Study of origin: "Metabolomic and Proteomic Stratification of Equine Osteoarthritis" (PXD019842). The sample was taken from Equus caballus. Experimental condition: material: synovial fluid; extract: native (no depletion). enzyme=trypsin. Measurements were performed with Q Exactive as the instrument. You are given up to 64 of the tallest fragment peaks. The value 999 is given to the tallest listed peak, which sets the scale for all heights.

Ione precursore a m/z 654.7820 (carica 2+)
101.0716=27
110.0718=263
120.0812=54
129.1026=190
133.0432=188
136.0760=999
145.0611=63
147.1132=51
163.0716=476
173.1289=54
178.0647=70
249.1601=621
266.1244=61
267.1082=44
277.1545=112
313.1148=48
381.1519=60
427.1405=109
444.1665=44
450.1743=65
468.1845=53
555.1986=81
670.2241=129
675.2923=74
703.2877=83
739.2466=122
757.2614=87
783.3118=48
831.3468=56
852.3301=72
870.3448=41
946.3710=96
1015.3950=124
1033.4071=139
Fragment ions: 163.0716 -> y2 +SG | 277.1545 -> b2 +YI | 703.2877 -> b5 +C(+57.02)EH | 831.3468 -> b6 +Q | 946.3710 -> b7 +D | 1033.4071 -> b8 +S | 145.0611 -> y2-H2O | 1015.3950 -> b8-H2O | 249.1601 -> a2 | 675.2923 -> a5 | 266.1244 -> HQ internal | 267.1082 -> EH internal | 381.1519 -> HQD internal | 427.1405 -> C(+57.02)EH internal | 468.1845 -> HQDS internal | 555.1986 -> C(+57.02)EHQ internal | 101.0716 -> imm Q | 110.0718 -> imm H | 133.0432 -> imm C(cam) | 136.0760 -> imm Y
Interpretation: YIC(+57.02)EHQDSISG
Estimated probability: 99%
Modifications: carbamidomethylation on C3
Molecular formula: C54H81N15O21S
Mass error: +3.2 ppm
Intensity explained: 78%
Bonds covered: 6 of 10
Termini: one end was not made by the enzyme
Order not shown by the fragments: Y1-I2, C3-H5, S10-G11